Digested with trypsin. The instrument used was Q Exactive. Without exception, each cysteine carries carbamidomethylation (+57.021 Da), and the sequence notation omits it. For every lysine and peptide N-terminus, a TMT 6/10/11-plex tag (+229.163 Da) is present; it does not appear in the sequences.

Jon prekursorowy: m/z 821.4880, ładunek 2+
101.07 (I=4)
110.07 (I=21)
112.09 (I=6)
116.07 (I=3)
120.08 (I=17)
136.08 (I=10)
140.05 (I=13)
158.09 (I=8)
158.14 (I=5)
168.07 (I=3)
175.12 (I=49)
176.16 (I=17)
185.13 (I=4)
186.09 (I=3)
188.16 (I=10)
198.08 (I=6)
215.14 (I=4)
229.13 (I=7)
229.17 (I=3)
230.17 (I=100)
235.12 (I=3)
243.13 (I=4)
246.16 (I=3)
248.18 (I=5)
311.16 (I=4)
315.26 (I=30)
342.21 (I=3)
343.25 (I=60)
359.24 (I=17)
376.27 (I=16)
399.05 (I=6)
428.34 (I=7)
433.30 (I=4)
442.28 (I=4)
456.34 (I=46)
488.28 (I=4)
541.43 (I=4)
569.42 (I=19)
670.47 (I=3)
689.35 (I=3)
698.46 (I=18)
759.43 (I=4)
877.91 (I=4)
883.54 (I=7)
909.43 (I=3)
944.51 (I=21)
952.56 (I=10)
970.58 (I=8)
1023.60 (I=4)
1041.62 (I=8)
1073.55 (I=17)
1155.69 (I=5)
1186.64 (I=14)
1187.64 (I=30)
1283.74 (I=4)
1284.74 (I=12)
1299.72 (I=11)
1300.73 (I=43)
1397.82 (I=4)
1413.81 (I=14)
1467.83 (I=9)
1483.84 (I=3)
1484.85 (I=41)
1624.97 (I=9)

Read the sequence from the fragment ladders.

With m/z 821.4880 and charge 2+, the precursor has a neutral mass of 1640.961 Da.

Here is the y series, read from the C-terminus and starting from water plus a proton (19.018):
y1 175.12: +156.10 = R
y2 246.16: +71.04 = A
y3 359.24: +113.08 = L/I
y4 488.28: +129.04 = E
y(n) 759.43: +271.15 = a stretch that the mass alone does not identify
y(n) 944.51: +185.08 = maybe A + N, or G + Q; order not shown
y(n) 1073.55: +129.04 = E
y(n) 1186.64: +113.09 = L/I
y(n) 1299.72: +113.08 = L/I
Whole peptide (MH+) minus the last y ion: 342.25 = L/I with the terminal +229.16

Starting from a proton (1.007), the b series reads from the N-terminus:
b1 343.25: +342.24 = L/I with the terminal +229.16
b2 456.34: +113.09 = L/I
b3 569.42: +113.08 = L/I
b4 698.46: +129.04 = E
b6 883.54: +185.08 = maybe A + N, or G + Q; order not shown
b7 970.58: +87.04 = S
b8 1041.62: +71.04 = A
b10 1283.74: +242.12 = maybe E + L/I, or N + Q; order not shown
What remains between the final b ion and the whole peptide (MH+, less water)? 340.22 = a stretch that the mass alone does not identify

b 1041.62 plus y 488.28 differs from the neutral mass plus two protons by 113.08 = L/I

What the steps support is LLLE<185.08>SALELAR; they leave the rest open. L is written for L/I.

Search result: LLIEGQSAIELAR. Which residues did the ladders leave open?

185.08 Da is GQ, whose residues add up to 185.080.
Calculated mass 1640.966 Da; observed 1640.961 Da.

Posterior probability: 99%
Fragment ions: 175.12 y1, 246.16 y2, 359.24 y3, 488.28 y4, 759.43 y7, 944.51 y9, 1073.55 y10, 1186.64 y11, 1299.72 y12, 343.25 b1, 456.34 b2, 569.42 b3, 698.46 b4, 883.54 b6, 970.58 b7, 1041.62 b8, 1283.74 b10, 158.09 y1-17, 229.13 y2-17, 342.21 y3-17, 952.56 b7-18, 1023.60 b8-18, 315.26 a1, 428.34 a2, 541.43 a3, 670.47 a4, 185.13 int. AI, 186.09 int. GQ, 215.14 int. IE-28, 243.13 int. IE, 101.07 imm Q, 112.09 imm R-17, 230.17 whole tag